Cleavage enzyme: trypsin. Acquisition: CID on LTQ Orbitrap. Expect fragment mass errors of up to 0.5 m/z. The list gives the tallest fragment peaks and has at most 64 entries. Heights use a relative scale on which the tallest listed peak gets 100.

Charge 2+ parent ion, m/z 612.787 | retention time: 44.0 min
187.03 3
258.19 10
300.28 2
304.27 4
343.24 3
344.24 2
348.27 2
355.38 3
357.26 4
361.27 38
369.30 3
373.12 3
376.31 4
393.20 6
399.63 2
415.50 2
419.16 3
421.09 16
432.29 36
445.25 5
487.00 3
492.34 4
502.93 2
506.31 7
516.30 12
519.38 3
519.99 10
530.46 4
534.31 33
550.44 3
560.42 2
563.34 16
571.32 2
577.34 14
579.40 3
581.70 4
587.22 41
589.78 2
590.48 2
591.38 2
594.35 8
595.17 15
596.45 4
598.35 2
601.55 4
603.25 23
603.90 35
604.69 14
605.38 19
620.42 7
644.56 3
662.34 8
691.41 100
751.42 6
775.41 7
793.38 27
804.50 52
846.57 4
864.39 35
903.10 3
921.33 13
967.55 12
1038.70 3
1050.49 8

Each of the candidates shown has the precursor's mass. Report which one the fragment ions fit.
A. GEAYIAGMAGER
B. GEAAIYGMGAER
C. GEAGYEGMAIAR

A, namely GEAYIAGMAGER.

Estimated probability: 0.99
Labelled peaks:
- 304.27: y2 +ER
- 361.27: y3 +G
- 432.29: y4 +A
- 563.34: y5 +M
- 620.42: y6 +G
- 691.41: y7 +A
- 804.50: y8 +I
- 967.55: y9 +Y
- 1038.70: y10 +A
- 519.99: y10^2
- 258.19: b3 +GEA
- 421.09: b4 +Y
- 534.31: b5 +I
- 605.38: b6 +A
- 662.34: b7 +G
- 793.38: b8 +M
- 864.39: b9 +A
- 921.33: b10 +G
- 1050.49: b11 +E
- 343.24: y3-18
- 516.30: b5-18
- 775.41: b8-18
- 393.20: a4
- 506.31: a5
- 577.34: a6
- 603.90: prec-18^2